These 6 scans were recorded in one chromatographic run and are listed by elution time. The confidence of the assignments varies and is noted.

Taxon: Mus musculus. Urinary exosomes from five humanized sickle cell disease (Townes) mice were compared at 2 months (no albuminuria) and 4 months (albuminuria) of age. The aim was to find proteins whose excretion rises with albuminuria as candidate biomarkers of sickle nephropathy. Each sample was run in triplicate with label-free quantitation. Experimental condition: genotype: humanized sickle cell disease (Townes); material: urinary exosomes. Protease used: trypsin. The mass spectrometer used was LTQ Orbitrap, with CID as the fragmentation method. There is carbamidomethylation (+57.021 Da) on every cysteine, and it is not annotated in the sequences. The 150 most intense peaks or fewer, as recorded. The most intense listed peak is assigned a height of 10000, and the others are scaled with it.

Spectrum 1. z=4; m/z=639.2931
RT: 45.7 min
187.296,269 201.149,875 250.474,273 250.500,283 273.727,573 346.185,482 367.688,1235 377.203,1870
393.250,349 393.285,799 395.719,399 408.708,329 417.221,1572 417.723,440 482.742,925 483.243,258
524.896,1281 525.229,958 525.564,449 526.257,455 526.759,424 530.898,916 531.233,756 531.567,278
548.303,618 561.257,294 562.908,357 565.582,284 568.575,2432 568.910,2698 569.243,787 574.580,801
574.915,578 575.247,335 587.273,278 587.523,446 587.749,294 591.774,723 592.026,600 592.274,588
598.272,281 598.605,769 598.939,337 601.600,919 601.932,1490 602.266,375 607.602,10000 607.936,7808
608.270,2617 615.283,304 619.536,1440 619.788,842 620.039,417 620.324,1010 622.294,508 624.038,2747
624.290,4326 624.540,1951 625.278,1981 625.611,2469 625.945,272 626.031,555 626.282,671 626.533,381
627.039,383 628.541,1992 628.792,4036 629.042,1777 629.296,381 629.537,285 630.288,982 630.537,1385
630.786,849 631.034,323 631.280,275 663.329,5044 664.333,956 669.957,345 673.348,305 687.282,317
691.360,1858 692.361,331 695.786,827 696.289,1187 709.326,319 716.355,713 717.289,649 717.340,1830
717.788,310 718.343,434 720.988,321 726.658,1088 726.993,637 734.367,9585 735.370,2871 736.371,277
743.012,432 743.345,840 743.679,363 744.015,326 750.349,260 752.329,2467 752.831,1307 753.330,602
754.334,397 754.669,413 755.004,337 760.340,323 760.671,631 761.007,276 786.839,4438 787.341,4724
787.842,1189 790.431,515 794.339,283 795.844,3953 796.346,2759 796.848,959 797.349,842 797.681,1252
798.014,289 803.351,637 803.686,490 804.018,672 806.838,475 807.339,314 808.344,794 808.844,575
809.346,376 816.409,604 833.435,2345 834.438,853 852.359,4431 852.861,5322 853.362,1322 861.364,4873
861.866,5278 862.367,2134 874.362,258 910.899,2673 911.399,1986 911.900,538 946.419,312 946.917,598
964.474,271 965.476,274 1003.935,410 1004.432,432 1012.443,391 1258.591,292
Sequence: FHTVRDEECSELSMVADK(+43.01)TEK
Confidence: favoured
Alternative assignments: FHTVRDEECSELSMVADKTEK(+43.01) (outside chance)
Positional isomers that this scan does not fully resolve.
What each peak is for the leading candidate: 367.688 [y6++] | 377.203 [y3+] | 408.708 [y7-NH3++] | 417.221 [y7++] | 417.723 [y7++ M+1] | 482.742 [y8++] | 483.243 [y8++ M+1] | 526.257 [y9++] | 526.759 [y9++ M+1] | 530.898 [b13+++] | 531.233 [b13+++ M+1] | 531.567 [b13+++ M+2] | 548.303 [y4+] | 574.580 [b14+++] | 574.915 [b14+++ M+1] | 575.247 [b14+++ M+2] | 587.749 [b9++] | 607.602 [b15+++] | 607.936 [b15+++ M+1] | 608.270 [b15+++ M+2] | 663.329 [y5+] | 664.333 [y5+ M+1] | 695.786 [b11++] | 696.289 [b11++ M+1] | 716.355 [y6-H2O+] | 717.340 [y6-NH3+] | 718.343 [y6-NH3+ M+1] | 726.658 [b18+++] | 726.993 [b18+++ M+1] | 734.367 [y6+] | 735.370 [y6+ M+1] | 736.371 [y6+ M+2] | 752.329 [b12++] | 752.831 [b12++ M+1] | 753.330 [b12++ M+2] | 760.340 [b19+++] | 760.671 [b19+++ M+1] | 761.007 [b19+++ M+2] | 786.839 [b13-H2O++] | 787.341 [b13-H2O++ M+1] | 787.842 [b13-H2O++ M+2] | 795.844 [b13++] | 796.346 [b13++ M+1] | 796.848 [b13++ M+2] | 797.349 [b13++ M+3] | 803.351 [b20+++] | 803.686 [b20+++ M+1] | 804.018 [b20+++ M+2] | 816.409 [y7-NH3+] | 833.435 [y7+] | 834.438 [y7+ M+1] | 852.359 [b14-H2O++] | 852.861 [b14-H2O++ M+1] | 853.362 [b14-H2O++ M+2] | 861.364 [b14++] | 861.866 [b14++ M+1] | 862.367 [b14++ M+2] | 910.899 [b15++] | 911.399 [b15++ M+1] | 911.900 [b15++ M+2] | 946.419 [b16++] | 946.917 [b16++ M+1] | 964.474 [y8+] | 965.476 [y8+ M+1] | 1003.935 [b17++] | 1004.432 [b17++ M+1]

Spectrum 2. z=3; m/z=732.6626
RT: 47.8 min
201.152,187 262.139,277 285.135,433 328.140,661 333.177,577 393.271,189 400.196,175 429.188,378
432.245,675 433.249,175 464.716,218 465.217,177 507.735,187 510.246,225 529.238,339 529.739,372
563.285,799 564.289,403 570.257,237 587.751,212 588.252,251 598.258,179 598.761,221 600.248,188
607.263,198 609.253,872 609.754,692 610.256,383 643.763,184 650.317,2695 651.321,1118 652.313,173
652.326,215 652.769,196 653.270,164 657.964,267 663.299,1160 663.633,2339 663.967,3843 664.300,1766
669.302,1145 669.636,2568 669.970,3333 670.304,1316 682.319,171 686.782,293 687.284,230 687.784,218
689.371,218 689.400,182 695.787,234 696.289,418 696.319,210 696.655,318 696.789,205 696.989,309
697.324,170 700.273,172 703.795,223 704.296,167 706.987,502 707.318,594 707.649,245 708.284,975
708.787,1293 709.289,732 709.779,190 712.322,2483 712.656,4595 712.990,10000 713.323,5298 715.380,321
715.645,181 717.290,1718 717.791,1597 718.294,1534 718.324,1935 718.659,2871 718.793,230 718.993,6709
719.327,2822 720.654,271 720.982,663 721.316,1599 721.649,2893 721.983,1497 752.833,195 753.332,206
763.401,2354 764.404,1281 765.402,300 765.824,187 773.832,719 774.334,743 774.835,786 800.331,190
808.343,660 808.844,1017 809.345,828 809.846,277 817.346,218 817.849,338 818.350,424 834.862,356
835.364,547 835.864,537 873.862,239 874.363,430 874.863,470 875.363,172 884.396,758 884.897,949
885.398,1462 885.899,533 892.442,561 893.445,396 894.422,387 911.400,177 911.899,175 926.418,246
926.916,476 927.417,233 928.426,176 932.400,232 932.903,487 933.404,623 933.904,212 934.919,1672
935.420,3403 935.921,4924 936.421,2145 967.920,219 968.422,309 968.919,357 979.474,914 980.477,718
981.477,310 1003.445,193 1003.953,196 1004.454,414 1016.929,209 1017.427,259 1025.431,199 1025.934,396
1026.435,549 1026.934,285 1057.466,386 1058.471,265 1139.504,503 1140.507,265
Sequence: (+43.01)-FHTVRDEECSELSMVADK
Confidence: favoured
What each peak is: 262.139 [y2+] | 328.140 [b2+] | 333.177 [y3+] | 400.196 [b6++] | 429.188 [b3+] | 432.245 [y4+] | 433.249 [y4+ M+1] | 464.716 [b7++] | 465.217 [b7++ M+1] | 510.246 [b4-H2O+] | 529.238 [b8++] | 529.739 [b8++ M+1] | 563.285 [y5+] | 564.289 [y5+ M+1] | 570.257 [y10++] | 600.248 [b9-H2O++] | 609.253 [b9++] | 609.754 [b9++ M+1] | 610.256 [b9++ M+2] | 643.763 [b10-H2O++] | 650.317 [y6+] | 651.321 [y6+ M+1] | 652.326 [y6+ M+2] | 652.769 [b10++] | 653.270 [b10++ M+1] | 669.302 [y17+++] | 669.636 [y17+++ M+1] | 669.970 [y17+++ M+2] | 670.304 [y17+++ M+3] | 708.284 [b11-H2O++] | 708.787 [b11-H2O++ M+1] | 709.289 [b11-H2O++ M+2] | 717.290 [b11++] | 717.791 [b11++ M+1] | 718.294 [b11++ M+2] | 718.793 [b11++ M+3] | 763.401 [y7+] | 764.404 [y7+ M+1] | 765.402 [y7+ M+2] | 773.832 [b12++] | 774.334 [b12++ M+1] | 774.835 [b12++ M+2] | 808.343 [b13-H2O++] | 808.844 [b13-H2O++ M+1] | 809.345 [b13-H2O++ M+2] | 809.846 [b13-H2O++ M+3] | 817.346 [b13++] | 817.849 [b13++ M+1] | 818.350 [b13++ M+2] | 834.862 [y14++] | 835.364 [y14++ M+1] | 835.864 [y14++ M+2] | 873.862 [b14-H2O++] | 874.363 [b14-H2O++ M+1] | 874.863 [b14-H2O++ M+2] | 875.363 [b14-H2O++ M+3] | 884.396 [y15++] | 884.897 [y15++ M+1] | 885.398 [y15++ M+2] | 885.899 [y15++ M+3] | 892.442 [y8+] | 893.445 [y8+ M+1] | 911.400 [b7-NH3+] | 932.400 [b15++] | 932.903 [b15++ M+1] | 933.404 [b15++ M+2] | 933.904 [b15++ M+3] | 934.919 [y16++] | 935.420 [y16++ M+1] | 935.921 [y16++ M+2] | 936.421 [y16++ M+3] | 967.920 [b16++] | 968.422 [b16++ M+1] | 968.919 [b16++ M+2] | 979.474 [y9+] | 980.477 [y9+ M+1] | 981.477 [y9+ M+2] | 1003.445 [y17++] | 1003.953 [y17++ M+1] | 1004.454 [y17++ M+2] | 1016.929 [b17-NH3++] | 1017.427 [b17-NH3++ M+1] | 1025.431 [b17++] | 1025.934 [b17++ M+1] | 1026.435 [b17++ M+2] | 1026.934 [b17++ M+3] | 1057.466 [b8+] | 1058.471 [b8+ M+1] | 1139.504 [y10+] | 1140.507 [y10+ M+1]

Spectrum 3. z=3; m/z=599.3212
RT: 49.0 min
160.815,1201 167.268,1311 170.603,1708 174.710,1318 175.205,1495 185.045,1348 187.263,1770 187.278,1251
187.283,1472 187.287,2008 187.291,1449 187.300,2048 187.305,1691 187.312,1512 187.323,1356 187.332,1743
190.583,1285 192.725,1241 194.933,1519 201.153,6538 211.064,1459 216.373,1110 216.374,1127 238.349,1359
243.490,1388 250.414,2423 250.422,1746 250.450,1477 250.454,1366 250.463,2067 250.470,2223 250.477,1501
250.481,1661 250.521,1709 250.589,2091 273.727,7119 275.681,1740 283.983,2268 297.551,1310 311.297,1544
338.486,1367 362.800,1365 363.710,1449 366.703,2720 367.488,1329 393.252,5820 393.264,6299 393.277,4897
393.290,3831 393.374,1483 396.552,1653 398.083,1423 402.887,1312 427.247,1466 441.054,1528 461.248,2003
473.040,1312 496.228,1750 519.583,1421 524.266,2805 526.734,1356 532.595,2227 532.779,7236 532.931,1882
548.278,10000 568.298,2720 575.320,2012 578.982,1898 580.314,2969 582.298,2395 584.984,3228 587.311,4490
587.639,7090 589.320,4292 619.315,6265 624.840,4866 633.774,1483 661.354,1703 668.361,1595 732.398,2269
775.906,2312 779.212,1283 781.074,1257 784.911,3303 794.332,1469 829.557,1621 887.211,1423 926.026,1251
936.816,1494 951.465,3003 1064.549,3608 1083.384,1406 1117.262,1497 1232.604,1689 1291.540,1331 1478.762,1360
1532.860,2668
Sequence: INGEWHTIILASDK(+43.01)R
Confidence: uncertain
What each peak is: 366.703 [y6++] | 461.248 [y3+] | 524.266 [b9-NH3++] | 532.779 [b9++] | 548.278 [y4+] | 580.314 [b10-H2O++] | 589.320 [b10++] | 619.315 [y5+] | 624.840 [b11++] | 668.361 [b12++] | 732.398 [y6+] | 775.906 [y13-H2O++] | 784.911 [y13++] | 951.465 [b8+] | 1064.549 [b9+]

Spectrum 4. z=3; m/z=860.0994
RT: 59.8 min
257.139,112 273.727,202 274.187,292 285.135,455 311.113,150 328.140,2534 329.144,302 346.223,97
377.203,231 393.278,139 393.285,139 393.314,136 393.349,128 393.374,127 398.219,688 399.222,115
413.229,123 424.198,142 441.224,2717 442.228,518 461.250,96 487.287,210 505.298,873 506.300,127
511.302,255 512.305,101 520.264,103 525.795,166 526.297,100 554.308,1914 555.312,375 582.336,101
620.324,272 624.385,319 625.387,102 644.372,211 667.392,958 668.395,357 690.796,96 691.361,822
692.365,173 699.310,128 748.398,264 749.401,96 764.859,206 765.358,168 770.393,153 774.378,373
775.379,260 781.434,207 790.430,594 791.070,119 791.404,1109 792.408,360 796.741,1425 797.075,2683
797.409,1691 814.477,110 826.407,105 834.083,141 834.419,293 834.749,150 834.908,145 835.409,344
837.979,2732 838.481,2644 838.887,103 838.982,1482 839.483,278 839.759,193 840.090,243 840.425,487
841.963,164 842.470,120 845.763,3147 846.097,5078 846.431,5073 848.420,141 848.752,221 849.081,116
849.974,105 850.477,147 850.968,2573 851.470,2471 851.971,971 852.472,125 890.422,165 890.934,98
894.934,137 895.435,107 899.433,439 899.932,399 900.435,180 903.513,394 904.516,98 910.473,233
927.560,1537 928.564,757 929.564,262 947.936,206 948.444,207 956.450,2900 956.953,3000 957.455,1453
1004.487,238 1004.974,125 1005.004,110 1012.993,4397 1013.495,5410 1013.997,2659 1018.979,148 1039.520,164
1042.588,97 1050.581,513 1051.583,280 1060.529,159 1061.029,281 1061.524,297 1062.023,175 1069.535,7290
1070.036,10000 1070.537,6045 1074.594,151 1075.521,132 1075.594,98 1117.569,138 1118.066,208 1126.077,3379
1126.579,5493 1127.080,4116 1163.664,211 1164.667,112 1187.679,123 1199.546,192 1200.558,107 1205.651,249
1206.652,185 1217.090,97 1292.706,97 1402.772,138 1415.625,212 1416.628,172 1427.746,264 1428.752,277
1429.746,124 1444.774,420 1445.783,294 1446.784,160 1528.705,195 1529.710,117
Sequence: (+43.01)-FHIIINEECSEIFLVADKTEK
Confidence: uncertain
What each peak is: 328.140 [b2+] | 329.144 [b2+ M+1] | 377.203 [y3+] | 399.222 [internal LVAD] | 413.229 [a3+] | 441.224 [b3+] | 442.228 [b3+ M+1] | 487.287 [y4-H2O+] | 505.298 [y4+] | 506.300 [y4+ M+1] | 520.264 [b8++] | 525.795 [y9++] | 526.297 [y9++ M+1] | 554.308 [b4+] | 555.312 [b4+ M+1] | 582.336 [y10++] | 620.324 [y5+] | 667.392 [b5+] | 668.395 [b5+ M+1] | 691.361 [y6+] | 692.365 [y6+ M+1] | 699.310 [b11-H2O++] | 764.859 [b12++] | 765.358 [b12++ M+1] | 770.393 [y13++] | 781.434 [b6+] | 790.430 [y7+] | 796.741 [y20+++] | 797.075 [y20+++ M+1] | 797.409 [y20+++ M+2] | 834.908 [y14++] | 890.422 [y15-H2O++] | 894.934 [b14++] | 895.435 [b14++ M+1] | 899.433 [y15++] | 899.932 [y15++ M+1] | 900.435 [y15++ M+2] | 903.513 [y8+] | 904.516 [y8+ M+1] | 910.473 [b7+] | 947.936 [y16-NH3++] | 948.444 [y16-NH3++ M+1] | 956.450 [y16++] | 956.953 [y16++ M+1] | 957.455 [y16++ M+2] | 1004.487 [y17-NH3++] | 1012.993 [y17++] | 1013.495 [y17++ M+1] | 1013.997 [y17++ M+2] | 1039.520 [b8+] | 1050.581 [y9+] | 1051.583 [y9+ M+1] | 1060.529 [y18-H2O++] | 1061.029 [y18-NH3++] | 1061.524 [y18-NH3++ M+1] | 1062.023 [y18-NH3++ M+2] | 1069.535 [y18++] | 1070.036 [y18++ M+1] | 1070.537 [y18++ M+2] | 1117.569 [y19-NH3++] | 1118.066 [y19-NH3++ M+1] | 1126.077 [y19++] | 1126.579 [y19++ M+1] | 1127.080 [y19++ M+2] | 1163.664 [y10+] | 1164.667 [y10+ M+1] | 1199.546 [b9+] | 1200.558 [b9+ M+1] | 1292.706 [y11+] | 1415.625 [b11+] | 1416.628 [b11+ M+1] | 1528.705 [b12+] | 1529.710 [b12+ M+1]

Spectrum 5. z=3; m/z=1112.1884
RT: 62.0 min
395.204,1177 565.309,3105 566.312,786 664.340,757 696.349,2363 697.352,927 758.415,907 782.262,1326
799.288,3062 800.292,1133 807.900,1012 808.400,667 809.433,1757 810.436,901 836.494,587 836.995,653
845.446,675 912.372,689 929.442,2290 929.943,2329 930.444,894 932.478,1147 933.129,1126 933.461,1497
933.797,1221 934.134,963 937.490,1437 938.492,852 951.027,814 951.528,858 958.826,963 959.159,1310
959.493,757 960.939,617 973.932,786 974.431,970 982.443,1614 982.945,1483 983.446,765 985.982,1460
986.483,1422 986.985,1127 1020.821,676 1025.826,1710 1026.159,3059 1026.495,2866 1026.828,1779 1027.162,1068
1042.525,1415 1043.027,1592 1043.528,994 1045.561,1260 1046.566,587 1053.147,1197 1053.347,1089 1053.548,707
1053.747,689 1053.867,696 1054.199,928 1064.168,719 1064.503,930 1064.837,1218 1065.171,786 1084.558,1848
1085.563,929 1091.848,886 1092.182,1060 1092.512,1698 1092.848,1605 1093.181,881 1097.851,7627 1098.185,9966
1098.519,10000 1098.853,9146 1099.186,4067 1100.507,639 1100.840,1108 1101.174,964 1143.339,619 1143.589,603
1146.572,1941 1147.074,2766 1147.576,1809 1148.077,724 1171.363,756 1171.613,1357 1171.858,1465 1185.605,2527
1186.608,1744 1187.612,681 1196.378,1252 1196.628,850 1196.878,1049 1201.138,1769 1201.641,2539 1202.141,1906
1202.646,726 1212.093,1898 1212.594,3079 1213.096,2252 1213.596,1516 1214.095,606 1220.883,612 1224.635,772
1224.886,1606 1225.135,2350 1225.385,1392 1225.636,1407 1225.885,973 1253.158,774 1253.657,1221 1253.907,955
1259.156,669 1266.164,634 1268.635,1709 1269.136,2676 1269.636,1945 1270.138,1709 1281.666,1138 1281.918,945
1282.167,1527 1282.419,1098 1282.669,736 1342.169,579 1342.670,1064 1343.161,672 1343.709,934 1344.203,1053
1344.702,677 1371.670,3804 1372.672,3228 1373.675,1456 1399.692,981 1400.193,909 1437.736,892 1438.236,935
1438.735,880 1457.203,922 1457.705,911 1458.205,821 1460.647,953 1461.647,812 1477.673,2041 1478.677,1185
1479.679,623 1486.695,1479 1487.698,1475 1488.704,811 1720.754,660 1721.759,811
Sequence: no confident match

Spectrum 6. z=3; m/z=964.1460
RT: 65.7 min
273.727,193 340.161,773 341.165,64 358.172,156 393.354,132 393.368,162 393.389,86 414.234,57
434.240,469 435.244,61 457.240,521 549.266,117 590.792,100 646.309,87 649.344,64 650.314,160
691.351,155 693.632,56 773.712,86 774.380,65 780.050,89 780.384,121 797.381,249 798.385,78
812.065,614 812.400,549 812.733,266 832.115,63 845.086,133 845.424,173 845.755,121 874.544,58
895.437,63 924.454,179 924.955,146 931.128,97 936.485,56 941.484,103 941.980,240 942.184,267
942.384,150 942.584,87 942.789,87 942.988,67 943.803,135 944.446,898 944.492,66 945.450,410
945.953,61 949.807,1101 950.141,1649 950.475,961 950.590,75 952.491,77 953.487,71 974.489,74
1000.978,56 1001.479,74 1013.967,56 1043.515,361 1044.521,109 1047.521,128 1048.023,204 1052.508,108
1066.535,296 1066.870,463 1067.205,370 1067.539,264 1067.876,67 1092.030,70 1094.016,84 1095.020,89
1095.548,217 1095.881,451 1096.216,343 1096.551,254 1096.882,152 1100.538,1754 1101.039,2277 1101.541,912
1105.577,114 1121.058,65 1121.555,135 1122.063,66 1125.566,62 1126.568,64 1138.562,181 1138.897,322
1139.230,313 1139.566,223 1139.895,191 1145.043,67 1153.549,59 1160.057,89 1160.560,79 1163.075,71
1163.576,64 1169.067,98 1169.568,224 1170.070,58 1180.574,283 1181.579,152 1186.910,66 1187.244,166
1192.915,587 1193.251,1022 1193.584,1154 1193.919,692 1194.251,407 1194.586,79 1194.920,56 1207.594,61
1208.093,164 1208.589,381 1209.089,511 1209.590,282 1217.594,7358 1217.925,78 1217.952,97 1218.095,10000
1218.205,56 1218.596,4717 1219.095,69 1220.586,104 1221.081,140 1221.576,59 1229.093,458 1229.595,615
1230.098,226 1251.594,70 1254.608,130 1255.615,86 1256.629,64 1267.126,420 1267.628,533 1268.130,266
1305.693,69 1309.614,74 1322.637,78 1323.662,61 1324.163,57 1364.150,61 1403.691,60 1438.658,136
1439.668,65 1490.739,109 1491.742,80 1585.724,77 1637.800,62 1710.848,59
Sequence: (+43.01)-GGSLVPHPFGISLFEEHVFFTDWTK
Confidence: favoured
What each peak is: 340.161 [b4-H2O+] | 341.165 [b4-H2O+ M+1] | 358.172 [b4+] | 434.240 [y3+] | 435.244 [y3+ M+1] | 457.240 [b5+] | 549.266 [y4+] | 590.792 [y9++] | 646.309 [y10-H2O++] | 649.344 [internal PHPFGI] | 650.314 [y5+] | 691.351 [b7+] | 797.381 [y6+] | 798.385 [y6+ M+1] | 924.454 [b17++] | 924.955 [b17++ M+1] | 944.446 [y7+] | 945.450 [y7+ M+1] | 974.489 [b10-H2O+] | 1043.515 [y8+] | 1044.521 [y8+ M+1] | 1047.521 [b19++] | 1048.023 [b19++ M+1] | 1092.030 [y18-NH3++] | 1100.538 [y18++] | 1101.039 [y18++ M+1] | 1101.541 [y18++ M+2] | 1105.577 [b11+] | 1121.058 [b20++] | 1121.555 [b20++ M+1] | 1122.063 [b20++ M+2] | 1160.057 [y19-H2O++] | 1160.560 [y19-H2O++ M+1] | 1169.067 [y19++] | 1169.568 [y19++ M+1] | 1170.070 [y19++ M+2] | 1180.574 [y9+] | 1181.579 [y9+ M+1] | 1208.589 [y20-H2O++] | 1209.089 [y20-H2O++ M+1] | 1209.590 [y20-H2O++ M+2] | 1217.594 [y20++] | 1218.095 [y20++ M+1] | 1218.596 [y20++ M+2] | 1219.095 [y20++ M+3] | 1229.093 [b22++] | 1229.595 [b22++ M+1] | 1230.098 [b22++ M+2] | 1267.126 [y21++] | 1267.628 [y21++ M+1] | 1268.130 [y21++ M+2] | 1305.693 [b13+] | 1309.614 [y10+] | 1323.662 [y22++] | 1324.163 [y22++ M+1] | 1438.658 [y11+] | 1439.668 [y11+ M+1] | 1585.724 [y12+] | 1710.848 [b16+]